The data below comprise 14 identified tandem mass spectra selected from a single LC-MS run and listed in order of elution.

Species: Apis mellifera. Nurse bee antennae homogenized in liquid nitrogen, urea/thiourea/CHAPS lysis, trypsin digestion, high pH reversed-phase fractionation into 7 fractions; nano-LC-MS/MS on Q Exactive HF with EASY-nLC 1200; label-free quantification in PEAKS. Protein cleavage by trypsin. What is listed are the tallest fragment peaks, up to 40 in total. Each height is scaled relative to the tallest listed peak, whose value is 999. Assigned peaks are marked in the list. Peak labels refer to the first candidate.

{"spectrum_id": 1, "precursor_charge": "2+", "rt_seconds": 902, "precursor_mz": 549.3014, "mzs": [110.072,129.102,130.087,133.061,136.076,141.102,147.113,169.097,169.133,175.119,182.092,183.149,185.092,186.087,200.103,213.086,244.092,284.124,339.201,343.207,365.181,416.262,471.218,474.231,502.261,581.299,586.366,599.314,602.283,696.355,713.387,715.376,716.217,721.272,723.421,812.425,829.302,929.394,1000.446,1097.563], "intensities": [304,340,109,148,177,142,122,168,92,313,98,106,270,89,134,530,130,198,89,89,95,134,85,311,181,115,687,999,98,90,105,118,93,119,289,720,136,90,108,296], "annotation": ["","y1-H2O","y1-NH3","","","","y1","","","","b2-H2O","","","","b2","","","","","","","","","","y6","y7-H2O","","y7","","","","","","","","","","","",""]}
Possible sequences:
1. QAISVPPGGSGK | 90%
Precursor mass error: +0.5 ppm | Protein: LOW QUALITY PROTEIN: nidogen-2 (LOC408797, A0A7M7L2C4)

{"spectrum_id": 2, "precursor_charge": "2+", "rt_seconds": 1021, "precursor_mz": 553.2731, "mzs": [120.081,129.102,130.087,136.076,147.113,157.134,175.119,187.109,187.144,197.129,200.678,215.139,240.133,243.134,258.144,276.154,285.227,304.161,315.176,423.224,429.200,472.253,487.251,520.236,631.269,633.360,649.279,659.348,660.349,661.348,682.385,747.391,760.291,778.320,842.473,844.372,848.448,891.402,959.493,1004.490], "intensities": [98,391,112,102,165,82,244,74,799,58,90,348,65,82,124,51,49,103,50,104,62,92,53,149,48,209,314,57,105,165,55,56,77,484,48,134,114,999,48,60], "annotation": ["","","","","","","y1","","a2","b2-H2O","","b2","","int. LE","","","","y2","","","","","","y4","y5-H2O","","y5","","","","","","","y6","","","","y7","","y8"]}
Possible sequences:
1. TLLEESEER | 99%
Precursor mass error: +1.6 ppm | Protein: Lamin-C isoform X1 (LOC413222, A0A7M7IPV2)
Another precursor seems to contribute: KQTNPLFEK, charge 2, m/z 552.81; its peaks: y1 147.113, y2 276.154, y3 423.224, b4 472.253, y5 633.360, b6 682.385, y7 848.448

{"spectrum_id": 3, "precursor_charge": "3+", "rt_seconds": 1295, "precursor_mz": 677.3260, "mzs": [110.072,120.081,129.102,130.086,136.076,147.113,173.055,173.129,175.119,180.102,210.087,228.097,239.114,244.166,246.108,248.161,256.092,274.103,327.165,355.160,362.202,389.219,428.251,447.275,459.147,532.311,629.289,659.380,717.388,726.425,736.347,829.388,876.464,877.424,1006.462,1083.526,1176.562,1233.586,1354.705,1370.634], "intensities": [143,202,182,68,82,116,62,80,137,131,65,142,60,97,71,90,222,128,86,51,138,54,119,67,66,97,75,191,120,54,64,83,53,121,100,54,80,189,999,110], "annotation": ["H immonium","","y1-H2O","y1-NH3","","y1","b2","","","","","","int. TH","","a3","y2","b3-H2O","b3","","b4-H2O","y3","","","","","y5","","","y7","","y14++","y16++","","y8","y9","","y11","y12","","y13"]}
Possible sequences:
1. DGTVSVTHGGIEC[Carbamidomethyl]GQGINTK | 99%
Precursor mass error: +1.3 ppm | Protein: Indole-3-acetaldehyde oxidase (LOC724933, A0A7M7IGD2)

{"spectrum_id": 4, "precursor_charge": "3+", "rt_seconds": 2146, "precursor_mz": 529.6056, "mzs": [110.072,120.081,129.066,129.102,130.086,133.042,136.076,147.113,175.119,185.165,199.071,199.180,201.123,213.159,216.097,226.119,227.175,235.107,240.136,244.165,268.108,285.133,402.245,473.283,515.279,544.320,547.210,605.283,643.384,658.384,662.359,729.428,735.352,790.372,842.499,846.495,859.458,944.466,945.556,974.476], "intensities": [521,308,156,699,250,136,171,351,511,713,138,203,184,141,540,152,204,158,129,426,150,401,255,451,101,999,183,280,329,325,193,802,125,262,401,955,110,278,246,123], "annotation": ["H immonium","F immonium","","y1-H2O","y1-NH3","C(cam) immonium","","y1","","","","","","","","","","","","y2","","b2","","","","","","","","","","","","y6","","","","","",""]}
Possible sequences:
1. FHAASVALC[Carbamidomethyl]EKEPK | 90%
Precursor mass error: +1.7 ppm | Protein: Uncharacterized protein LOC408421 (408421, A0A7M7RBU2)

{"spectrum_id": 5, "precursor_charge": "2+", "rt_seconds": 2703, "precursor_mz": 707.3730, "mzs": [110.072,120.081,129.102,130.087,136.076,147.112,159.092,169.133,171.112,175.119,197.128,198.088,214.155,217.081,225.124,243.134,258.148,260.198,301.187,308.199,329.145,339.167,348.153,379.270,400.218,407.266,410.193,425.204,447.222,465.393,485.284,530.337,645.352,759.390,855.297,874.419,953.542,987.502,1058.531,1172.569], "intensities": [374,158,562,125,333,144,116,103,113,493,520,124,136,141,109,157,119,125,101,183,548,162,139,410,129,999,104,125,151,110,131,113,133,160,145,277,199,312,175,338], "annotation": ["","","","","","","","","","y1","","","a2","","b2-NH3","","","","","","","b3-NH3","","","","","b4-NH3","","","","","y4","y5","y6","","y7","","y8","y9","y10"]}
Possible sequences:
1. QLNALDNDELLR | 99%
Precursor mass error: +3.9 ppm | Protein: Glutamate-rich WD repeat-containing protein 1 (LOC726110, A0A7M7L4G6)

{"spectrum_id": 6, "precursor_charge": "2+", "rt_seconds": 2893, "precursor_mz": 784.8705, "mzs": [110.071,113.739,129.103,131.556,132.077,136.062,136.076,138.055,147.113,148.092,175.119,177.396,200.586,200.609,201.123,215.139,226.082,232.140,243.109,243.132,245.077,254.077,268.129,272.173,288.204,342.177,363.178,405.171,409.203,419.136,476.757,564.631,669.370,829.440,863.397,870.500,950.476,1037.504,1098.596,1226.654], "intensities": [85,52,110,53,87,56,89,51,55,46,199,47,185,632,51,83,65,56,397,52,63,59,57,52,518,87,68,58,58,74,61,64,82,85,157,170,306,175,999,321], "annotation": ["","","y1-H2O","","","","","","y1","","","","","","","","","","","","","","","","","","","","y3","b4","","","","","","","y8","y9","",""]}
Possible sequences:
1. DSSEISPTETLDFK | 90%
Precursor mass error: +0.7 ppm | Protein: Small ribosomal subunit protein uS5m (411103, A0A7M7GVC3)

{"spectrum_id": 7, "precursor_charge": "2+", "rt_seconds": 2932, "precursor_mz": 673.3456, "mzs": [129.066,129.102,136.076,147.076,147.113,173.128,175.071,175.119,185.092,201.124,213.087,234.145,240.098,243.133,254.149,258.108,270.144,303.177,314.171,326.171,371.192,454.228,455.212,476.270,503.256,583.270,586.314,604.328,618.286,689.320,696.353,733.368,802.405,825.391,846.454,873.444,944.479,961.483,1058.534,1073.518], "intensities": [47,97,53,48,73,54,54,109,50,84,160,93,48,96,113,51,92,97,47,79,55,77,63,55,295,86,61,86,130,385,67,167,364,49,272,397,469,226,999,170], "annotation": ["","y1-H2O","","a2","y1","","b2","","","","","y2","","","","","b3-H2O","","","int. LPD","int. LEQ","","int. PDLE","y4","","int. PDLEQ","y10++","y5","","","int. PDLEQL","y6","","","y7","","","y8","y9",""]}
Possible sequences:
1. SSLPDLEQLESK | 99%
Precursor mass error: -0.5 ppm | Protein: Tetratricopeptide repeat protein 14 homolog isoform X1 (LOC726093, A0A7M7IQK5)

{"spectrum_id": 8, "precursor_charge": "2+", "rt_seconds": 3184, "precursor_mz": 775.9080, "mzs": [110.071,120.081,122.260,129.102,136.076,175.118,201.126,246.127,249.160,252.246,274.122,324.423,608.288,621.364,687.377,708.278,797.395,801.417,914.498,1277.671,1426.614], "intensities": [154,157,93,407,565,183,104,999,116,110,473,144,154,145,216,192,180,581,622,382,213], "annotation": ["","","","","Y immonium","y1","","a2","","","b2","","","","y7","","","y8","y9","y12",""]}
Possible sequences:
1. C[Carbamidomethyl]IYSLLNSPSAAVR | 90%
Precursor mass error: +5.9 ppm | Protein: Coatomer subunit beta (LOC725057, A0A7M7MM85)

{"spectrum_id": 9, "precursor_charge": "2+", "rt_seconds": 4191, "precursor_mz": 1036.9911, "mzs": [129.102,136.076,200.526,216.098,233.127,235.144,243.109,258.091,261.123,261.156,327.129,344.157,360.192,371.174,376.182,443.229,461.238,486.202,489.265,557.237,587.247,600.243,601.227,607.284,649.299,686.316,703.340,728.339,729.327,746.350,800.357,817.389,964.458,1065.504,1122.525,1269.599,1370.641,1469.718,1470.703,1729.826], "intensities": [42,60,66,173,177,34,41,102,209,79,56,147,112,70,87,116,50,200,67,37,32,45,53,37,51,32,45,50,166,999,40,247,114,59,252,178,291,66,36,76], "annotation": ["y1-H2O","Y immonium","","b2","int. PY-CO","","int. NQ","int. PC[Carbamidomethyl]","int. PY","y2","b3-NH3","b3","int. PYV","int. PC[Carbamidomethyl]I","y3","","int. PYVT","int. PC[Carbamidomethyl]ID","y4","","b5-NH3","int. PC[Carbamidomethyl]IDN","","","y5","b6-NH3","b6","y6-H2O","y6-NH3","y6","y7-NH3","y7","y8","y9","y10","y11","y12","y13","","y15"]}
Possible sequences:
1. TNQPYVTFGTFAPC[Carbamidomethyl]IDNK | 99%
Precursor mass error: +0.2 ppm | Protein: Carboxylic ester hydrolase (LOC409171, A0A7M7R6Z5)

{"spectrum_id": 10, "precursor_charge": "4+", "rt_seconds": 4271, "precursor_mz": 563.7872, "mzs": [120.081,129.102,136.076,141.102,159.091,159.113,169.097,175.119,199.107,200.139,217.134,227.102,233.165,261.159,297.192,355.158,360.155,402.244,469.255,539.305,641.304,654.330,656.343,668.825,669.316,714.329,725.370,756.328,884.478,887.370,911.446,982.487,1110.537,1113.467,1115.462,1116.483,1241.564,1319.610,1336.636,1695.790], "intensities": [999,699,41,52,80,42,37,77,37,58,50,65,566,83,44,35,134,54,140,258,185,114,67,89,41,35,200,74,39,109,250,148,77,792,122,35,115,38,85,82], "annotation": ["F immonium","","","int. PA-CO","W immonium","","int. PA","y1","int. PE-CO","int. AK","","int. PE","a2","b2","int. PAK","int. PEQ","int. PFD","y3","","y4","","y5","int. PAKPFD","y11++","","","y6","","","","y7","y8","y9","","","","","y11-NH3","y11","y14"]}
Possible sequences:
1. FIPAKPFDPEQAWADHLNR | 99%
Precursor mass error: +1.0 ppm | Protein: Uncharacterized protein LOC409805 isoform X1 (LOC409805, A0A7M7GQ12)
Another precursor seems to contribute: FLSVKPEMDGDFFR, charge 3, m/z 563.28; its peaks: y3 469.255, y5 641.304, y6 756.328, y7 887.370, y9 1113.467, y10 1241.564

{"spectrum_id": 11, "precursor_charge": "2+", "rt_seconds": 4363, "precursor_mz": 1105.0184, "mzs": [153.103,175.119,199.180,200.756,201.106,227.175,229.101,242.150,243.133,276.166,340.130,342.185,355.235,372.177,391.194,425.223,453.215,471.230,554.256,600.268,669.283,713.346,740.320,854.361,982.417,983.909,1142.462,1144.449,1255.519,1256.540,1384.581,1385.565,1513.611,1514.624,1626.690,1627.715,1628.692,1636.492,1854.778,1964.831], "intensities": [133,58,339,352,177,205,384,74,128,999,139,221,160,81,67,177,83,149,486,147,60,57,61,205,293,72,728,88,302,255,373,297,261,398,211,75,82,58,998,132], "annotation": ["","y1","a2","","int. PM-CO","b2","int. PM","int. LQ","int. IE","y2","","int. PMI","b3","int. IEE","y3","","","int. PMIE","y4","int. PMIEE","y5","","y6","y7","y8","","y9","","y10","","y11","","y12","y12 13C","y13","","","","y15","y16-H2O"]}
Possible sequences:
1. ILQPMIEELC[Carbamidomethyl]QNADYDTR | 99%
Precursor mass error: +1.4 ppm | Protein: Indole-3-acetaldehyde oxidase (LOC724933, A0A7M7IGD2)

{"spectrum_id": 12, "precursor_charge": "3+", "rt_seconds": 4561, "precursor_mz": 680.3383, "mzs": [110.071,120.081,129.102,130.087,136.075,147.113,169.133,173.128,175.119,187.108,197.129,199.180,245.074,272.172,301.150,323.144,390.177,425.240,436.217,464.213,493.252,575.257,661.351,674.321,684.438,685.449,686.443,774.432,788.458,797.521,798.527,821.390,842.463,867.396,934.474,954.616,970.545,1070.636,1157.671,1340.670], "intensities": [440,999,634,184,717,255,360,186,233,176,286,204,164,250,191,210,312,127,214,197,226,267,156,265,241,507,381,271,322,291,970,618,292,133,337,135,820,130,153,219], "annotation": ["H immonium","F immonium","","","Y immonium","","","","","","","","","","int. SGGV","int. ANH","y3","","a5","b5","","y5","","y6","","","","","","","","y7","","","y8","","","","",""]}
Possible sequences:
1. YSGGVVGAAGNATLFVANHAY | 90%
Precursor mass error: +1.1 ppm | Protein: Fructose-bisphosphate aldolase (LOC550785, A0A7M7R9E8)

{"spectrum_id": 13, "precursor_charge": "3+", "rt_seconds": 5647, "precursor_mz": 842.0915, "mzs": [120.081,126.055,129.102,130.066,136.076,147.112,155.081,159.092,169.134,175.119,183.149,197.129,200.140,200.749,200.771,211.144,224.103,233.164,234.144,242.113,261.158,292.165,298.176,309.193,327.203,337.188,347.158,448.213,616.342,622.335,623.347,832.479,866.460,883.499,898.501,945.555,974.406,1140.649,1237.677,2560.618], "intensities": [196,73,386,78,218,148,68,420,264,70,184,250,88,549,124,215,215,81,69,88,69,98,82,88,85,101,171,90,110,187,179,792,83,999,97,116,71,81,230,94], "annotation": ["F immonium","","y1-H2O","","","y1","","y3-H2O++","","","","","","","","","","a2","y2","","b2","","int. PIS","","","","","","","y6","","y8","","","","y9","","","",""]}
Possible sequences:
1. FLADGSTDTGNNSWIIPISISTSK | 90%
Precursor mass error: +1.3 ppm | Protein: Aminopeptidase (410769, A0A7M7R8B2)

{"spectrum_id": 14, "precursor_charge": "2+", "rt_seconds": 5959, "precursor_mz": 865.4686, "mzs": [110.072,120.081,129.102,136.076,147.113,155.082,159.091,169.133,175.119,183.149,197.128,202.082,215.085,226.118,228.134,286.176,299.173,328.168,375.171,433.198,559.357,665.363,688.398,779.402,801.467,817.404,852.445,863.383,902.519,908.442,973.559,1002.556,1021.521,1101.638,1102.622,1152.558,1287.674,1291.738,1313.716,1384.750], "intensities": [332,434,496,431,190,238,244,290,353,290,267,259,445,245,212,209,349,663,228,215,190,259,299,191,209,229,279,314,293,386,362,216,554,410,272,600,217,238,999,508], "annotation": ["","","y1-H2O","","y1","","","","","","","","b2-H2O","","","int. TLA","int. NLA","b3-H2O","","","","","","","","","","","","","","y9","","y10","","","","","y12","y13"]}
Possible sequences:
1. MTLAPDVNLAELIMAK | 90%
Precursor mass error: +4.2 ppm | Protein: 26S proteasome regulatory subunit 4 (551128, A0A7M7R7J9)